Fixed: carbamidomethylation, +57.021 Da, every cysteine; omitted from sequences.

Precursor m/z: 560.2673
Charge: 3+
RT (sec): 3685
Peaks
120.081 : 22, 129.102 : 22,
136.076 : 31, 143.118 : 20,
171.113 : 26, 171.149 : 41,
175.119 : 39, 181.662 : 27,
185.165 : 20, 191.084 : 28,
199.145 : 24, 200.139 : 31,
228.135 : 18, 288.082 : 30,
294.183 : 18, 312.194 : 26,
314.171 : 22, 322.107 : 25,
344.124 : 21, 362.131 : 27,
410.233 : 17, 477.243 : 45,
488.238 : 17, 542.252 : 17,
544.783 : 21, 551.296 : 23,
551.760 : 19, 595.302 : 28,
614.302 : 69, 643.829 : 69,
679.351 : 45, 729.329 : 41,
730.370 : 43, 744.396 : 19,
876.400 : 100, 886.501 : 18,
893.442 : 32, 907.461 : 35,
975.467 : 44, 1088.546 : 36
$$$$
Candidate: SSM[+15.9949]APTLVFDHSSAGR [firm, 99%]
Modifications: oxidation on M3; Calculated mass: 1677.7781 Da; Intensity explained: 51%; Cleavages seen: 10 of 15; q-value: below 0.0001; Observed mass: 1677.780 Da; Order taken from the database: S1-M3, S12-G15
What each peak is: {"876.400": "y8", "643.829": "y12++", "614.302": "y6", "679.351": "y13++", "477.243": "y5", "975.467": "y9", "729.329": "y7", "175.119": "y1", "1088.546": "y10", "595.302": "y11++", "312.194": "int(PTL)", "322.107": "b3", "120.081": "imm F", "544.783": "y10++", "294.183": "int(PTL-H2O)", "488.238": "y9++"}

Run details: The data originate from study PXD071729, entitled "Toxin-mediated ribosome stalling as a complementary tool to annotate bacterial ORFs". The sample was sourced from Mycobacterium tuberculosis H37Rv. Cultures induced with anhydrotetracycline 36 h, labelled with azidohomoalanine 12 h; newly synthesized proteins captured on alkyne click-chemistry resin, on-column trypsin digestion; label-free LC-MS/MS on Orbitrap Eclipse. Protease used: trypsin. Acquisition was done on Orbitrap Eclipse.